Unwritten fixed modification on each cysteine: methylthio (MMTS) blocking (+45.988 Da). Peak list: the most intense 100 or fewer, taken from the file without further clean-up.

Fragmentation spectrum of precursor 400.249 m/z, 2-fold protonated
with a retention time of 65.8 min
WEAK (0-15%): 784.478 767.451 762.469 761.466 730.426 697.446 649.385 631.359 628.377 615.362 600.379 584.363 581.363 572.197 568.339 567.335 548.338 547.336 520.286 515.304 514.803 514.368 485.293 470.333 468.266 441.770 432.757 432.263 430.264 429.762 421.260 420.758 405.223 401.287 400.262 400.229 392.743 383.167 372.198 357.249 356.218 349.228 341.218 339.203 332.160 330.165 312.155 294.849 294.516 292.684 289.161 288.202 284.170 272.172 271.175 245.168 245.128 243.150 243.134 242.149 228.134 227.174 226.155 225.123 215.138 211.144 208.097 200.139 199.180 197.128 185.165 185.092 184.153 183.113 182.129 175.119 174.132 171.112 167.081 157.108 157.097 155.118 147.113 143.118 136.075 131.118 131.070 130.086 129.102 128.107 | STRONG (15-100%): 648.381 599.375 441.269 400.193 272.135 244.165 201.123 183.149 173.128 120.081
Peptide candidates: {"SLELLPK": "99%"}
Modifications: none
Formula: C37H66N8O11
Cleavages seen: 5 of 6
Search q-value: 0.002
Taxon: Marchantia polymorpha
Precursor neutral mass: 798.483 Da
Ion assignments:
173.128: a2
244.165: y2
599.375: y5
201.123: b2
183.149: internal-LP-CO
243.134: internal-LE
147.113: y1
226.155: y2-H2O
357.249: y3
129.102: y1-H2O
215.138: internal-LE-CO
174.132: a2 M+1
581.363: y5-H2O
183.113: b2-H2O
470.333: y4
211.144: internal-LP
225.123: internal-LE-H2O
130.086: y1-NH3
245.168: y2 M+1
356.218: internal-LEL
330.165: b3
199.180: internal-LL-CO
600.379: y5 M+1
184.153: internal-LP-CO M+1
227.174: internal-LL
312.155: b3-H2O

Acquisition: The sample analysed here came from Marchantia polymorpha. Proteolysis was carried out with trypsin. For these measurements the instrument was Orbitrap Exploris 480 and fragmentation was done by HCD.